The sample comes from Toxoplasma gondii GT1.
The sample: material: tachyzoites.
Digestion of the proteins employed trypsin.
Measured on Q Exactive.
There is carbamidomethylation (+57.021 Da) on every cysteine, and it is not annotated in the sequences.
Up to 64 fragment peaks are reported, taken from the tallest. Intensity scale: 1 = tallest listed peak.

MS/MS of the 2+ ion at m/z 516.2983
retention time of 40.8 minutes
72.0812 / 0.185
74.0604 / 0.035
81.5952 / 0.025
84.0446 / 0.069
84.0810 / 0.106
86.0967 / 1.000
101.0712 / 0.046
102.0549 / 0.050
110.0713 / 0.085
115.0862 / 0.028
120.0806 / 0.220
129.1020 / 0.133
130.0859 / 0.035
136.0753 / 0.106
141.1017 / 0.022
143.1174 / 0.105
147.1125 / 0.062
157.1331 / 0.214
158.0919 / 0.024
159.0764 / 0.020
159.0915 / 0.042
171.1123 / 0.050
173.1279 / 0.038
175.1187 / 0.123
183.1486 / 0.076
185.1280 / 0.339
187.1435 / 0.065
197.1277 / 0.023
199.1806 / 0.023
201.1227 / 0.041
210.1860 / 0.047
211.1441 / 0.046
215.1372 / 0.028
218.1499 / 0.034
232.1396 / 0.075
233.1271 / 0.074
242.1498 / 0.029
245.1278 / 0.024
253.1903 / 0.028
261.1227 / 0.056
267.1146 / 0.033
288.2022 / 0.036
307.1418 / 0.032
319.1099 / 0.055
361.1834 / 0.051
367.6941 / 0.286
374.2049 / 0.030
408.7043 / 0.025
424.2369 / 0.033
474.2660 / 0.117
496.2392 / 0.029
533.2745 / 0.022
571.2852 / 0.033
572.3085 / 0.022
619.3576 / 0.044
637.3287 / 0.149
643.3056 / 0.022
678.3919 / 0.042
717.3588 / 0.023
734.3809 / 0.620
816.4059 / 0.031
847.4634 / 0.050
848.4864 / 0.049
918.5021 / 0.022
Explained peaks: y1+ +R = 175.1187 | y2+ +G = 232.1396 | y3+ +E = 361.1834 | y4+ +L = 474.2660 | y5+ +Y = 637.3287 | y6+ +P = 734.3809 | y6++ = 367.6941 | y7+ +L = 847.4634 | y7++ = 424.2369 | y8+ +A = 918.5021 | b2+ +LA = 185.1280 | y1-NH3+ = 158.0919 | y6-NH3+ = 717.3588 | a2+ = 157.1331 | internal-LP-CO = 183.1486 | internal-LP = 211.1441 | internal-PY-CO = 233.1271 | internal-PY = 261.1227 | internal-LPY = 374.2049 | imm E-H2O = 84.0446 | imm L/I = 86.0967 | imm E = 102.0549 | imm Y = 136.0753
Proposed peptide: LALPYLEGR 99%
PTMs: none; Calculated monoisotopic mass: 1030.5811 Da; Precursor mass error: +0.9 ppm; Matched intensity: 64%; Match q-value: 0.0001; Neutral mass: 1030.582 Da; Residues the ladder does not order: none